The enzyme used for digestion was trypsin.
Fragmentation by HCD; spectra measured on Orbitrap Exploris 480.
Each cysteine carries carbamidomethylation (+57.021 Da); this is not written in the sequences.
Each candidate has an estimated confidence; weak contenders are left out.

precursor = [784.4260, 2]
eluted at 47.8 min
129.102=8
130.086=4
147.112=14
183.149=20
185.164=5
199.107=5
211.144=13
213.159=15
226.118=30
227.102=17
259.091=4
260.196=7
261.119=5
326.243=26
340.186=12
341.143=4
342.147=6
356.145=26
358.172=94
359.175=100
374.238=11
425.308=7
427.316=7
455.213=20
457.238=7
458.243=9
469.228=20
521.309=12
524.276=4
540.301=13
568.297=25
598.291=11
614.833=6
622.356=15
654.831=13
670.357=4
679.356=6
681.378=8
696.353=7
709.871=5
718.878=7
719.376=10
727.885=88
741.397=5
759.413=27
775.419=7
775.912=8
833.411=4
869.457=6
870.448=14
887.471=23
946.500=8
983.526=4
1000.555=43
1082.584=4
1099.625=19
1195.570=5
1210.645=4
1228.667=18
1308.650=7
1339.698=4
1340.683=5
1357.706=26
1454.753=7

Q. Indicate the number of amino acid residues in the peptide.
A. Length: 13 residues.

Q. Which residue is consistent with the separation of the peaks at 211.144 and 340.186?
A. The spacing of 129.042 matches glutamate (E), whose residue mass is 129.043.

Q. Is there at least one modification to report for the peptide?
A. None to report.

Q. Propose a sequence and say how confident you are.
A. LPEEVIQHTFNLK
Conf.: 99%

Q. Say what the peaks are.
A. 129.10 -> y1-H2O; 130.09 -> y1-NH3; 147.11 -> y1; 183.15 -> a2; 185.16 -> int(VI-CO); 199.11 -> int(PE-CO); 211.14 -> b2; 213.16 -> int(VI); 227.10 -> int(PE); 259.09 -> int(EE); 260.20 -> y2; 340.19 -> b3; 356.15 -> int(PEE); 374.24 -> y3; 455.21 -> int(PEEV); 469.23 -> b4; 521.31 -> y4; 524.28 -> b9^2; 540.30 -> a5; 568.30 -> b5; 614.83 -> y10^2; 622.36 -> y5; 654.83 -> b11^2; 670.36 -> y11-H2O^2; 679.36 -> y11^2; 681.38 -> b6; 696.35 -> int(PEEVIQ); 718.88 -> y12-H2O^2; 719.38 -> y12-NH3^2; 727.89 -> y12^2; 741.40 -> y6-H2O; 759.41 -> y6; 775.42 -> p-H2O^2; 775.91 -> p-NH3^2; 869.46 -> y7-H2O; 870.45 -> y7-NH3; 887.47 -> y7; 946.50 -> b8; 983.53 -> y8-NH3; 1000.56 -> y8; 1099.63 -> y9; 1210.65 -> y10-H2O; 1228.67 -> y10; 1308.65 -> b11; 1339.70 -> y11-H2O; 1340.68 -> y11-NH3; 1357.71 -> y11; 1454.75 -> y12